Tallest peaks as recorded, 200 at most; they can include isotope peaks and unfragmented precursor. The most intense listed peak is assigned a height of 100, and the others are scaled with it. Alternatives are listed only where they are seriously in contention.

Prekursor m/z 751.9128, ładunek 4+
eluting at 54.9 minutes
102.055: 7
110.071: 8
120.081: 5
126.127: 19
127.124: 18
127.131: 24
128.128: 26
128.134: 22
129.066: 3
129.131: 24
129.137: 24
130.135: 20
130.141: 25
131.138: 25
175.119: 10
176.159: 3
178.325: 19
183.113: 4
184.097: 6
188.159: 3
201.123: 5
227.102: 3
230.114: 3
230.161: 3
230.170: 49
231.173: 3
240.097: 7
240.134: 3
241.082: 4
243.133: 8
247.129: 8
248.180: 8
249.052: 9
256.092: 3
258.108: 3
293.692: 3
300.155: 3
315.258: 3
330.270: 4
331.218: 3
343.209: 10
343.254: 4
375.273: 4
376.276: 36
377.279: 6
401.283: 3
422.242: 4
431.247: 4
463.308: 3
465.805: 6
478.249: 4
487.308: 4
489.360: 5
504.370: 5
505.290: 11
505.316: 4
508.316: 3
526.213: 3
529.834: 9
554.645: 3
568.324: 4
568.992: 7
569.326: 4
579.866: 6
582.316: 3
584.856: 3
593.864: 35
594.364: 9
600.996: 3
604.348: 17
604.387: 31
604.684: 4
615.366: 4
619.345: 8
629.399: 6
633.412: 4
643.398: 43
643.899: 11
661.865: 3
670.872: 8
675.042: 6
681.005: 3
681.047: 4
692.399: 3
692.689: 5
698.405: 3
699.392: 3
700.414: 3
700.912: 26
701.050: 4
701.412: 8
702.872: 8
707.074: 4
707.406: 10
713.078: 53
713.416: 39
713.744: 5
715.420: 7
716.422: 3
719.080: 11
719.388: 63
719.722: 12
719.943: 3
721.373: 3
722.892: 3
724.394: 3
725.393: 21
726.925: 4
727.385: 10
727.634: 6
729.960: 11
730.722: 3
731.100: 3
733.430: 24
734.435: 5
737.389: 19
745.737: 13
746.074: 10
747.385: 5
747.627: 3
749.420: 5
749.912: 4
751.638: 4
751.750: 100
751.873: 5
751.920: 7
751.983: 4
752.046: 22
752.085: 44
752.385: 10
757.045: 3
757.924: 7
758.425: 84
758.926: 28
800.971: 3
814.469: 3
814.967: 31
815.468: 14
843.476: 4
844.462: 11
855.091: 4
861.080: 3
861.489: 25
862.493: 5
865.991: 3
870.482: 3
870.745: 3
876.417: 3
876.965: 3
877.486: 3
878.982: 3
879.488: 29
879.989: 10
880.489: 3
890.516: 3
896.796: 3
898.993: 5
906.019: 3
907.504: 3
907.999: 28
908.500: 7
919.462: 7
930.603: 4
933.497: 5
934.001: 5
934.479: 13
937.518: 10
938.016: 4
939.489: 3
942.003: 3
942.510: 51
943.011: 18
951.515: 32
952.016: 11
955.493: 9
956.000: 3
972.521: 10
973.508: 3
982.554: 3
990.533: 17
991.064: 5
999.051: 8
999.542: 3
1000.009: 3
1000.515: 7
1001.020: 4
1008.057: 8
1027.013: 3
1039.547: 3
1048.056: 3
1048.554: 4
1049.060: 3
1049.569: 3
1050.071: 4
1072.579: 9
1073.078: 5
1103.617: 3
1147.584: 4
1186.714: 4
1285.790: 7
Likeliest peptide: (+229.16)-TK(+229.16)LEQQVDDLEGSLEQEK(+100.02)K(+229.16) - strong, 90%
PTMs: a TMT 6/10/11-plex tag on the N-terminus, a TMT 6/10/11-plex tag on K2, succinylation on K18 and a TMT 6/10/11-plex tag on K19 | Monoisotopic mass: 3003.6221 Da | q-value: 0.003 | Precursor neutral mass: 3003.622 Da
Marked peaks:
- b9^2+, 758.425
- b13-H2O^2+, 942.510
- intact tag, 230.170
- b7^2+, 643.398
- y1, 376.276
- b6^2+, 593.864
- b13^2+, 951.515
- b10^2+, 814.967
- y2, 604.387
- b11^2+, 879.488
- b12^2+, 907.999
- b9^2+ isotope, 758.926
- b8^2+, 700.912
- tag reporter, 128.128
- tag reporter, 131.138
- tag reporter, 130.141
- y4, 861.489
- tag reporter, 129.137
- y3, 733.430
- tag reporter, 127.131
- tag reporter, 129.131
- tag reporter, 128.134
- tag reporter, 130.135
- tag reporter, 126.127
- b13-H2O^2+ isotope, 943.011
- tag reporter, 127.124
- y5, 990.533
- b10^2+ isotope, 815.468
- y4-NH3, 844.462
- b13^2+ isotope, 952.016
- b7^2+ isotope, 643.899
- b11^2+ isotope, 879.989
- y5-H2O, 972.521
- b5^2+, 529.834
- b6^2+ isotope, 594.364
- b15^2+, 1072.579
- internal-LE, 243.133
- b14^2+, 1008.057
- b14-H2O^2+, 999.051
- b8^2+ isotope, 701.412
- immonium E, 102.055
- b12^2+ isotope, 908.500
- y3-H2O, 715.420
- b7, 1285.790
- internal-EQ-H2O, 240.097
- y1 isotope, 377.279
- b4^2+, 465.805
- b12-H2O^2+, 898.993
- b15^2+ isotope, 1073.078
- b9-H2O^2+, 749.420
- y4 isotope, 862.493
- y3 isotope, 734.435
- internal-SL, 201.123
- y4^2+, 431.247
- y4-H2O^2+, 422.242
- b6, 1186.714
- internal-SL-H2O, 183.113
- y4-H2O, 843.476
- b4, 930.603
- b9-NH3^2+, 749.912
- intact tag isotope, 231.173
- internal-EQ, 258.108
- internal-LEG, 300.155
- b1, 331.218
- b11-H2O^2+, 870.482
- y6, 1103.617
- b11^2+ 2nd isotope, 880.489
- y3-H2O isotope, 716.422
- b3^2+, 401.283
- b8-NH3^2+, 692.399
- y5-NH3, 973.508
- b6-H2O^2+, 584.856
- internal-EQ-CO, 230.114

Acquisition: Taxonomy: Mus musculus. The sample: strain: C57BL/6J; material: quadriceps muscle; extract: TiO2 phosphopeptide enrichment (acetyl-lysine flow-through); sex: female; mixed groups: young, aged, aged + Corylin, pooled reference. Digest: trypsin. Recorded on Orbitrap Fusion Lumos.